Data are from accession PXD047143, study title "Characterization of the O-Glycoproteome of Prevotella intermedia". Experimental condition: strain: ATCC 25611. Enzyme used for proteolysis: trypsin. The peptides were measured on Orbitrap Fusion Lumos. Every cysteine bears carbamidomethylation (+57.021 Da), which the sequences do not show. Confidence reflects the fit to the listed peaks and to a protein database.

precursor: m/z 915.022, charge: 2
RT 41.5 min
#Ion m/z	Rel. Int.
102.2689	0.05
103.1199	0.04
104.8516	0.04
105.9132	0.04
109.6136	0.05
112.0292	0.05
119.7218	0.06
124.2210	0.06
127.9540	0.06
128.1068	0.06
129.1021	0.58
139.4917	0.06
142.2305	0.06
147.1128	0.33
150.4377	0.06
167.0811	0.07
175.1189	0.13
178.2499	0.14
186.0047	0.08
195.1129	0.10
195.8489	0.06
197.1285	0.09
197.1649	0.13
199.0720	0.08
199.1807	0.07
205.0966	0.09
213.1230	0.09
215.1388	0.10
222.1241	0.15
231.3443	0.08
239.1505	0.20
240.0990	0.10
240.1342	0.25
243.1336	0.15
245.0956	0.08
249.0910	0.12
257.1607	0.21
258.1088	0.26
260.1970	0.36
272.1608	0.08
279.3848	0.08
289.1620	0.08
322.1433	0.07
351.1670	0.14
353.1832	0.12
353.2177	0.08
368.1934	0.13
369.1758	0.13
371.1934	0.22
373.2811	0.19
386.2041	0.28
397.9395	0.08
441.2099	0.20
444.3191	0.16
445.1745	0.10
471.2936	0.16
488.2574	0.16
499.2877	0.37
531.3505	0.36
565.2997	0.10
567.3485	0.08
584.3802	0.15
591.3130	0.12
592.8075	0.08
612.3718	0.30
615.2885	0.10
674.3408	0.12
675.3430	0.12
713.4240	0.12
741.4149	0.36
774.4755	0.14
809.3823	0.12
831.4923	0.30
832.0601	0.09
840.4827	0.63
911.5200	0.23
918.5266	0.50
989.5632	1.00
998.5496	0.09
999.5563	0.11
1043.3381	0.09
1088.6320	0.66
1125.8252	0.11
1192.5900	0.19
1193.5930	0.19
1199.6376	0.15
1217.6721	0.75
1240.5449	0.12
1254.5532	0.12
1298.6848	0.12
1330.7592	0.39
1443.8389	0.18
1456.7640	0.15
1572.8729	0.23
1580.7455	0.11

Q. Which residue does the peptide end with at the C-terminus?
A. It is lysine (K).

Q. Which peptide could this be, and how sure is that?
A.
1. KQELLEVASGGSVSALLK: 99%

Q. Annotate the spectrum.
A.
  129.1021 y1-H2O
  147.1128 y1
  215.1388 int EL-CO
  239.1505 b2-H2O
  240.0990 int QE-H2O
  240.1342 b2-NH3
  243.1336 int EL
  257.1607 b2
  258.1088 int QE
  260.1970 y2
  272.1608 int SAL
  353.1832 int QEL-H2O
  368.1934 b3-H2O
  369.1758 b3-NH3
  371.1934 int QEL
  373.2811 y3
  386.2041 b3
  444.3191 y4
  471.2936 a4
  499.2877 b4
  531.3505 y5
  584.3802 a5
  591.3130 b12-H2O^2
  612.3718 b5
  713.4240 y15-H2O^2
  741.4149 b6
  774.4755 y8
  831.4923 y9
  840.4827 b7
  911.5200 b8
  918.5266 y10
  989.5632 y11
  998.5496 b9
  999.5563 b9 iso1
  1088.6320 y12
  1199.6376 b12
  1217.6721 y13
  1298.6848 b13
  1330.7592 y14
  1443.8389 y15
  1456.7640 b15
  1572.8729 y16